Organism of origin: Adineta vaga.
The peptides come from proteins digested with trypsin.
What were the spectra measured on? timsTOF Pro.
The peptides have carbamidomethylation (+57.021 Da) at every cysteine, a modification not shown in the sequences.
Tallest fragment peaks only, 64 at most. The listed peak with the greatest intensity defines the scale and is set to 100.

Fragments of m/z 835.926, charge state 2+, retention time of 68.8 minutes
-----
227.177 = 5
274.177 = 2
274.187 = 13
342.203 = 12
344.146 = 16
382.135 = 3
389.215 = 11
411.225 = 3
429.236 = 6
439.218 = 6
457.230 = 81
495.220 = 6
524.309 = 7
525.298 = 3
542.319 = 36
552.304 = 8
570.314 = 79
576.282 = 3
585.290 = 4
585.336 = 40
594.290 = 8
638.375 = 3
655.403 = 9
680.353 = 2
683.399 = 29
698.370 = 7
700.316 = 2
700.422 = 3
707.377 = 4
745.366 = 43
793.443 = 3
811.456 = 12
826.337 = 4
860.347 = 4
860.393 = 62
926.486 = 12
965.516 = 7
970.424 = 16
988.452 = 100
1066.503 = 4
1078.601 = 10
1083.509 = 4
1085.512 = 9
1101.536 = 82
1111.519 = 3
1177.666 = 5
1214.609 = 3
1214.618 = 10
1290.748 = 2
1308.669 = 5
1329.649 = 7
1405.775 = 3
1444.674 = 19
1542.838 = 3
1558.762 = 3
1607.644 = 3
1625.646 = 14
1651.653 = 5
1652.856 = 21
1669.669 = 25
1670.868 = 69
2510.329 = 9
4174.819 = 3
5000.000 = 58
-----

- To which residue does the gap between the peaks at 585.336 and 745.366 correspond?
  Spacing 160.030 -> cysteine (C) with carbamidomethylation, residue mass 160.031.

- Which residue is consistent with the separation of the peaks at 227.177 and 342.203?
  That is a gap of 115.026, so it matches aspartate (D) (residue mass 115.027).

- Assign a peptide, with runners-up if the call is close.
    LIDDIIQDCPVDVR | 99%

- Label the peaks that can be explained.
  {"b(2)": 227.177, "y(2)": 274.187, "b(3)": 342.203, "internal IDD": 344.146, "y(3)": 389.215, "internal PVDV": 411.225, "a(4)": 429.236, "b(4)-H2O": 439.218, "b(4)": 457.230, "a(5)": 542.319, "b(5)-H2O": 552.304, "b(5)": 570.314, "y(5)": 585.336, "a(6)": 655.403, "b(6)": 683.399, "y(6)": 745.366, "b(7)-H2O": 793.443, "b(7)": 811.456, "y(7)": 860.393, "b(8)": 926.486, "y(8)": 988.452, "y(9)": 1101.536, "y(10)": 1214.618, "y(11)": 1329.649, "y(12)": 1444.674}
Likely co-fragmented peptide: EHDLVLSTLSTITDK (2+), giving b(3) 382.135, b(4) 495.220, b(5) 594.290, b(6) 707.377, y(9) 965.516, y(10) 1078.601, y(11) 1177.666, y(12) 1290.748, y(13) 1405.775, y(14) 1542.838